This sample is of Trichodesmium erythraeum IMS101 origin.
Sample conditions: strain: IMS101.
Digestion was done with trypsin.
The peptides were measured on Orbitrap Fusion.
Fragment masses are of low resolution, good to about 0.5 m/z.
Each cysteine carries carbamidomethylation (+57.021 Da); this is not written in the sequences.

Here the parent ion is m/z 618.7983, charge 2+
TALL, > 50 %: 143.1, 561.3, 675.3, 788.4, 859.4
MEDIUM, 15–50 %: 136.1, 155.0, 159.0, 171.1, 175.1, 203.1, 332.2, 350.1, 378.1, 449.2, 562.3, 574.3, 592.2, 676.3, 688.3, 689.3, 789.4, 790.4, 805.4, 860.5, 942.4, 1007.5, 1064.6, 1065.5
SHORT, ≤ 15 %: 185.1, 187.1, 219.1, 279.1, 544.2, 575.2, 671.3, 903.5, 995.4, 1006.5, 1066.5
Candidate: VMM[Oxidation]AINPSAMR
Chance of being right: 0.98
Modifications: oxidation on M3
Molecular formula: C50H89N15O15S3
Calculated mass: 1235.5825 Da
Error: -0.3 ppm
Matched intensity: 45%
Backbone bonds with an ion: 6 of 10
Protein's organism: Trichodesmium erythraeum
Order not shown by the fragments: V1-M2, P7-M10
Fragment assignments:
y1: 175.1
a2: 203.1
a3: 350.1
b3: 378.1
b4: 449.2
b5-18 or y5-17: 544.2
y5: 561.3
b5: 562.3
y6: 675.3
b6: 676.3
y7: 788.4
y7 13C: 789.4
y8: 859.4
y9: 1006.5